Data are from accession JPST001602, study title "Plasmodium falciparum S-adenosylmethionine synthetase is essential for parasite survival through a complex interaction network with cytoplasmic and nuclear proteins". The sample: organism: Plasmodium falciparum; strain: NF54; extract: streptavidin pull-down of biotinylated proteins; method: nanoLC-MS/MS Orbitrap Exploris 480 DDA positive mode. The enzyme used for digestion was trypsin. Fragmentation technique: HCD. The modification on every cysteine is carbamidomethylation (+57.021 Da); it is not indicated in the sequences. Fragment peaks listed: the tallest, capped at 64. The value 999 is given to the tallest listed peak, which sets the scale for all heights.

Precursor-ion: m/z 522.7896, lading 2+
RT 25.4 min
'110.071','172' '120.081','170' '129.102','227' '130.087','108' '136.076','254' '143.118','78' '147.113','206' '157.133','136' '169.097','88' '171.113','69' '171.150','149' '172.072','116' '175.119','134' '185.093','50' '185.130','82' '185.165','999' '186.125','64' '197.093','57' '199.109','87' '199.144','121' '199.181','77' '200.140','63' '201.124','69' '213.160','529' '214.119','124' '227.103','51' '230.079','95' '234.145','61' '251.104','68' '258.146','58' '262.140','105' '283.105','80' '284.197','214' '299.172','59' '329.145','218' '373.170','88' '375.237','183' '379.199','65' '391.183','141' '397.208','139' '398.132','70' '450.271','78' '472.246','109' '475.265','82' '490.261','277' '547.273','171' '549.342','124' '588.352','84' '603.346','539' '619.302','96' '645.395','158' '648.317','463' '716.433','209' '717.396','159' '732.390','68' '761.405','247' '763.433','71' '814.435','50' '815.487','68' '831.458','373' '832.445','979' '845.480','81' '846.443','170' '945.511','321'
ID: VNDIIDVTR
Match confidence: 0.99
Next best: none close
Modified residues: none
Chemical formula: C44H77N13O16
Share of listed intensity explained: 24%
Backbone bonds with an ion: 7 of 8
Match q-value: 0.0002
Observed mass: 1043.565 Da
Annotated peaks:
* 175.119 = y1
* 186.125 = a2
* 197.093 = b2-NH3
* 214.119 = b2
* 329.145 = b3
* 375.237 = y3
* 472.246 = y4-H2O
* 490.261 = y4
* 603.346 = y5
* 716.433 = y6
* 814.435 = y7-NH3
* 831.458 = y7
* 945.511 = y8
Likely also present: VLAITGVEDK (2+), giving y1 147.113, b2 213.160, y2 262.140, b3 284.197, y3 391.183, y5 547.273, y6 648.317, y7 761.405, y8 832.445